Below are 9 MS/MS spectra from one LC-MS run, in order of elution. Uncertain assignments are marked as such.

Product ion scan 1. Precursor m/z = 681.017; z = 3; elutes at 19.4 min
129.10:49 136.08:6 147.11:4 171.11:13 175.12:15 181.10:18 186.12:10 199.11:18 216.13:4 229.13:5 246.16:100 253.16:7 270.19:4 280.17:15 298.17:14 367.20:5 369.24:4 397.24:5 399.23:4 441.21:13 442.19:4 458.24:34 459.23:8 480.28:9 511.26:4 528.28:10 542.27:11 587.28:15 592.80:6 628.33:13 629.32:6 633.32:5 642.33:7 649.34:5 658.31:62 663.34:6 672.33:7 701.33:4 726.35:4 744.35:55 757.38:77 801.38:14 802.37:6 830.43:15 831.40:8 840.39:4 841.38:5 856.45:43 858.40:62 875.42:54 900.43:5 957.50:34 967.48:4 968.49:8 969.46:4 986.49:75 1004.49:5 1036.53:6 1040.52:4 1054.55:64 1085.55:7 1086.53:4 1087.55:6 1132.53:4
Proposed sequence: IREETDGGKPTVVAEPDAR with an M+1 precursor (0.99)
Peaks accounted for: {"171.11": "internal-VA", "175.12": "y1", "181.10": "y3^2", "186.12": "internal-GK", "199.11": "internal-PT", "229.13": "y2-NH3", "246.16": "y2", "253.16": "b2-NH3", "270.19": "b2", "298.17": "internal-PTV", "397.24": "internal-PTVV", "399.23": "b3", "441.21": "y4-NH3", "458.24": "y4", "511.26": "b4-NH3", "528.28": "b4", "542.27": "b10^2", "587.28": "y5", "592.80": "b11^2", "629.32": "b5", "633.32": "b12-H2O^2", "642.33": "b12^2", "658.31": "y6", "726.35": "b6-H2O", "744.35": "b6", "757.38": "y7", "801.38": "b7", "840.39": "b8-H2O", "841.38": "b8-NH3", "856.45": "y8", "858.40": "b8", "957.50": "y9", "968.49": "b9-H2O", "969.46": "b9-NH3", "986.49": "b9", "1036.53": "y10-H2O", "1054.55": "y10"}

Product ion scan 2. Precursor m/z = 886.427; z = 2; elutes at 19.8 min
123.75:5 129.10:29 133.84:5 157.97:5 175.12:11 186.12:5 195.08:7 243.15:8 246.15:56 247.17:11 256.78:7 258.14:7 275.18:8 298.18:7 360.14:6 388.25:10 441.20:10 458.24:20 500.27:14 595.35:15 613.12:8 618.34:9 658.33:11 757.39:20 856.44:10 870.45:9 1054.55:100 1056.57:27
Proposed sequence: EETDGGKPTVVAEPDAR with an M+1 precursor (0.99)
Peaks accounted for: {"175.12": "y1", "243.15": "internal-GGK", "246.15": "y2", "298.18": "internal-PTV", "360.14": "b3", "458.24": "y4", "658.33": "y6", "757.39": "y7", "856.44": "y8", "1054.55": "y10"}

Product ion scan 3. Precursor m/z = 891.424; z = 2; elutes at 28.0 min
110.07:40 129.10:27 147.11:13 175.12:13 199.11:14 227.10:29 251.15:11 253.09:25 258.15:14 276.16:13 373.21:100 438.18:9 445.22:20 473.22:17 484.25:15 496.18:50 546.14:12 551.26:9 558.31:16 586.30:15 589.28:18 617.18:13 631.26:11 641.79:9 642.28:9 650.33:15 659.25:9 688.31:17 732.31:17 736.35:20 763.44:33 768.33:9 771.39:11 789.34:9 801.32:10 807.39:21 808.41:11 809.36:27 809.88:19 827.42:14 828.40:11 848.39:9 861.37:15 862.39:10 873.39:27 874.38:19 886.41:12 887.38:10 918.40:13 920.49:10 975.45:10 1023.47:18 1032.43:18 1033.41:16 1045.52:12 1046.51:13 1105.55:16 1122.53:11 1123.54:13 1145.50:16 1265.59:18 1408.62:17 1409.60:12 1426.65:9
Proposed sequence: KVQC(cam)C(cam)GGALAFSEPEK with an M+1 precursor (0.99)
Peaks accounted for: {"129.10": "y1-H2O", "147.11": "y1", "258.15": "y2-H2O", "276.16": "y2", "373.21": "y3", "484.25": "y4-H2O", "589.28": "y5", "736.35": "y6", "768.33": "y14-H2O^2", "807.39": "y7", "809.36": "b15-NH3^2", "861.37": "b8", "920.49": "y8", "1105.55": "y11", "1265.59": "y12", "1408.62": "b13"}

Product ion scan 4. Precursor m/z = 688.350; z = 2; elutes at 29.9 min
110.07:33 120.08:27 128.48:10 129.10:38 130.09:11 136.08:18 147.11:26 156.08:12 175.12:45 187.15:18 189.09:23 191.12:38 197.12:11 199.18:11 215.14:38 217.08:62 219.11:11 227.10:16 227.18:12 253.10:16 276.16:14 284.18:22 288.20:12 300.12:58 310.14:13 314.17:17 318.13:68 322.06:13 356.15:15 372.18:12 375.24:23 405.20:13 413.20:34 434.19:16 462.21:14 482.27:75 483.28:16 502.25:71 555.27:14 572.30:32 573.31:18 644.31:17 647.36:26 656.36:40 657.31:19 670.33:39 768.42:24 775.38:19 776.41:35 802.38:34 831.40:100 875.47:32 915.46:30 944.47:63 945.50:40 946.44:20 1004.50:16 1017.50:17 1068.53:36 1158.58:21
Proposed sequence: SETLLGYEPTHK with an M+1 precursor (0.99)
Peaks accounted for: {"110.07": "Imm-H", "129.10": "y1-H2O", "130.09": "y1-NH3", "136.08": "Imm-Y", "147.11": "y1", "189.09": "a2", "217.08": "b2", "300.12": "b3-H2O", "318.13": "b3", "413.20": "b4-H2O", "482.27": "y4", "831.40": "y7", "944.47": "y8"}

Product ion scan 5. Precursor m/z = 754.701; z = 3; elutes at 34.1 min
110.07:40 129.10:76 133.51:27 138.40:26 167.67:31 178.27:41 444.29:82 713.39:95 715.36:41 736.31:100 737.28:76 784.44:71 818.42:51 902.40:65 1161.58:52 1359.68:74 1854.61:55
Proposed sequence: none found

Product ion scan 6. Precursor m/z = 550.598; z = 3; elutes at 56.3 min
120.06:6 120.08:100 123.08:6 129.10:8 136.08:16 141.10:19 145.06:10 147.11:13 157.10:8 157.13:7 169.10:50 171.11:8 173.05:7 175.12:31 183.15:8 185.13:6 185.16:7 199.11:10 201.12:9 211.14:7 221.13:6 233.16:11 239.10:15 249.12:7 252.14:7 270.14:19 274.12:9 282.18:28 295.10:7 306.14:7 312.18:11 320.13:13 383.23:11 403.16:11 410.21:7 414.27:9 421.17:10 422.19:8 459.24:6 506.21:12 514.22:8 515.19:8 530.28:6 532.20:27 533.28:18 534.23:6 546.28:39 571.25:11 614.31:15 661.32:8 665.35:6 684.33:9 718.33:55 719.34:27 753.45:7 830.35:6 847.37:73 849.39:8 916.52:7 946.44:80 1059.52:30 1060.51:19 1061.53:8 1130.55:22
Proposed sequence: DGFTPAIVEGDSFHR with an M+2 precursor (0.99)
Peaks accounted for: {"120.08": "Imm-F", "141.10": "internal-PA-CO", "145.06": "a2", "157.13": "internal-AI-CO", "169.10": "internal-PA", "171.11": "internal-TP-CO", "173.05": "b2", "175.12": "y1", "185.13": "internal-AI", "199.11": "internal-TP", "221.13": "internal-FT-CO", "249.12": "internal-FT", "252.14": "internal-TPA-H2O", "270.14": "internal-TPA", "282.18": "internal-PAI", "312.18": "y2", "320.13": "b3", "383.23": "internal-TPAI", "403.16": "b4-H2O", "421.17": "b4", "459.24": "y3", "546.28": "y4", "571.25": "b6-H2O", "614.31": "y11^2", "661.32": "y5", "684.33": "b7-H2O", "718.33": "y6", "830.35": "y7-NH3", "847.37": "y7", "946.44": "y8", "1059.52": "y9", "1130.55": "y10"}

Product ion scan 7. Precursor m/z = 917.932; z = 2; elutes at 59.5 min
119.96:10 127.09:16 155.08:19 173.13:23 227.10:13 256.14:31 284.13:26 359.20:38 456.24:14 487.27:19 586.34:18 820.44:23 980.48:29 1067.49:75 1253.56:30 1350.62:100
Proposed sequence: SIGPEPWSC(cam)AYVQPSR with an M+1 precursor (0.90)
Peaks accounted for: {"127.09": "internal-GP-CO", "155.08": "internal-GP", "173.13": "a2", "227.10": "internal-PE", "359.20": "y3", "820.44": "y7", "1067.49": "y9", "1253.56": "y10", "1350.62": "y11"}

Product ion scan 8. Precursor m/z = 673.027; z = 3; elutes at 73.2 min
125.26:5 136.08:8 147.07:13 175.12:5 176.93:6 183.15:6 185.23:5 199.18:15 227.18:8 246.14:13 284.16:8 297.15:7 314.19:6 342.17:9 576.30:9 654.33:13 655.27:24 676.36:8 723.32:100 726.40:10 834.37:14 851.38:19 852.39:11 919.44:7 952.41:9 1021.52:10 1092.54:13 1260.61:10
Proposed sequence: ILTTVIDPAAGLQPYQC(cam)R with an M+1 precursor (0.90)
Peaks accounted for: {"136.08": "Imm-Y", "175.12": "y1", "199.18": "a2", "227.18": "b2", "723.32": "y5", "834.37": "y6-NH3", "851.38": "y6", "1092.54": "y9", "1260.61": "y11"}

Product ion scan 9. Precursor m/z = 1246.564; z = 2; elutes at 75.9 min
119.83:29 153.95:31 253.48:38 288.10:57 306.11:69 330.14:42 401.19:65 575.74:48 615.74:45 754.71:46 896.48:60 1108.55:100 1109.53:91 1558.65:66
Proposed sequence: AM(ox)SIISAEDNGYDPDDGTSYLLK with an M+1 precursor (0.55); or anything else (0.45)
Peaks accounted for: {"288.10": "b3-H2O", "306.11": "b3", "401.19": "b4-H2O", "896.48": "y8", "1108.55": "y10"}

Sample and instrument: Conditions of this sample: organism: Paraescarpia echinospica with endosymbiont; material: trophosome; setting: deep-sea cold seep. Protein cleavage by trypsin. Recorded on LTQ Orbitrap.